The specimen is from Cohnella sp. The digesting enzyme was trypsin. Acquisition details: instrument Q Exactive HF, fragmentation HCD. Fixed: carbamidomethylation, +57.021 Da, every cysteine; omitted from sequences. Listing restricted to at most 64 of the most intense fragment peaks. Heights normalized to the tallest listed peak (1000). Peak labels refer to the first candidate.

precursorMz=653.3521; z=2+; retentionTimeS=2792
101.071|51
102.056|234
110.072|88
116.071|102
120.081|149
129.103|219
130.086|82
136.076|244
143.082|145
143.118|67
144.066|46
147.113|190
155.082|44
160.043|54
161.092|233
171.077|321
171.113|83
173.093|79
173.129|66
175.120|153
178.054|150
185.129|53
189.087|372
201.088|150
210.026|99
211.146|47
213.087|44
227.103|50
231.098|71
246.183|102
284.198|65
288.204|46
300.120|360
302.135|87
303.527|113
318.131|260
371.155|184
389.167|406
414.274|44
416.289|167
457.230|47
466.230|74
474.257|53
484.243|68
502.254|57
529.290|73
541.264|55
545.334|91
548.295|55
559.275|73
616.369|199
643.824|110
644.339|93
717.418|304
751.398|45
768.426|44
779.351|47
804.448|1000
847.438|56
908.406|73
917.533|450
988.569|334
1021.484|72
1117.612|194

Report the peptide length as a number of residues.
The peptide has 13 residues.

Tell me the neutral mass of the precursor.
Taking the proton mass 1.00728 off the m/z and then multiplying by 2 gives 1304.690 Da.

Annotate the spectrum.
804.448 = y8; 917.533 = y9; 389.167 = b4; 189.087 = b2; 300.120 = b3-H2O; 988.569 = y10; 171.077 = b2-H2O; 717.418 = y7; 318.131 = b3; 102.056 = E immonium; 161.092 = a2; 129.103 = y1-H2O; 616.369 = y6; 1117.612 = y11; 147.113 = y1; 371.155 = b4-H2O; 416.289 = y4; 201.088 = internal EA; 246.183 = y2; 644.339 = prec-H2O 2+; 545.334 = y5; 302.135 = internal TEA; 171.113 = internal GL; 130.086 = y1-NH3; 173.093 = internal TA; 231.098 = internal TE; 484.243 = b5-H2O; 143.118 = internal GL-CO; 502.254 = b5; 185.129 = internal AL; 474.257 = a5; 213.087 = internal TE-H2O; 155.082 = internal TA-H2O

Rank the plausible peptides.
STEALSTAEGLVK
Probability correct: 99%

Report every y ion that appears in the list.
y1, y2, y4, y5, y6, y7, y8, y9, y10 and y11.

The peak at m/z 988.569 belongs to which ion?
That's y10 at m/z 988.569, in other words the last 10 residues (ALSTAEGLVK), charge 1+.

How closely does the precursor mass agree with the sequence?
Since the calculated m/z is 653.3485, the error works out to +5.6 ppm.